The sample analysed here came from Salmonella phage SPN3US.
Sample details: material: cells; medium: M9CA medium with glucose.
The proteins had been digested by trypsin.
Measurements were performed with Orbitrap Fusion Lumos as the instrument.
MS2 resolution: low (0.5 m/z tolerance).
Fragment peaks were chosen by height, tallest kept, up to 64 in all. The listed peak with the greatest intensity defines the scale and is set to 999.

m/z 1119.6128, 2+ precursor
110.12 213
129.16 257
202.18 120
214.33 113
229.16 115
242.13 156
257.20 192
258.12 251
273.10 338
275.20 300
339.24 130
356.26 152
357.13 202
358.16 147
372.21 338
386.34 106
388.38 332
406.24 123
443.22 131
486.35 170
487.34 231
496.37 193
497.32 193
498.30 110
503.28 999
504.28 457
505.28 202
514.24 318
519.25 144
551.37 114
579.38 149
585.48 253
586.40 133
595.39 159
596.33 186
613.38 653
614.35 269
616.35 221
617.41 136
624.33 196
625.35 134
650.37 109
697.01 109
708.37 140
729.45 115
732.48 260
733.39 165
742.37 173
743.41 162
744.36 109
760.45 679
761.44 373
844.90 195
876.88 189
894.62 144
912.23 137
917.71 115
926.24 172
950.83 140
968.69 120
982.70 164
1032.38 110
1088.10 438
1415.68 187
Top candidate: KLNSAVFPSAQGGPLM[Oxidation]HVIAGK
Confidence: 0.90
Next best: n/a
Mods: oxidation on M16
Monoisotopic mass: 2237.1991 Da
Error: +5.4 ppm
Cleavages seen: 10 of 21
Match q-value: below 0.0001
Measured neutral mass: 2237.211 Da
Stretches of unproven order: K1-L2, P8-M16, A20-K22
Annotation:
110.12 213 imm. H
129.16 257 y1-H2O
202.18 120 n/a
214.33 113 a2
229.16 115 n/a
242.13 156 b2
257.20 192 y3-H2O
258.12 251 y3-NH3
273.10 338 n/a
275.20 300 y3
339.24 130 b3-NH3
356.26 152 b3
357.13 202 n/a
358.16 147 n/a
372.21 338 n/a
386.34 106 n/a
388.38 332 y4
406.24 123 n/a
443.22 131 b4
486.35 170 a5
487.34 231 y5
496.37 193 b5-H2O
497.32 193 b5-NH3
498.30 110 n/a
503.28 999 n/a
504.28 457 n/a
505.28 202 n/a
514.24 318 b5
519.25 144 n/a
551.37 114 n/a
579.38 149 n/a
585.48 253 a6
586.40 133 n/a
595.39 159 b6-H2O
596.33 186 b6-NH3
613.38 653 b6
614.35 269 b6+i
616.35 221 n/a
617.41 136 n/a
624.33 196 y6
625.35 134 n/a
650.37 109 n/a
697.01 109 n/a
708.37 140 n/a
729.45 115 n/a
732.48 260 a7
733.39 165 n/a
742.37 173 b7-H2O
743.41 162 n/a
744.36 109 n/a
760.45 679 b7
761.44 373 b7+i
844.90 195 n/a
876.88 189 n/a
894.62 144 n/a
912.23 137 n/a
917.71 115 n/a
926.24 172 b18^2
950.83 140 n/a
968.69 120 n/a
982.70 164 b19^2
1032.38 110 n/a
1088.10 438 n/a
1415.68 187 n/a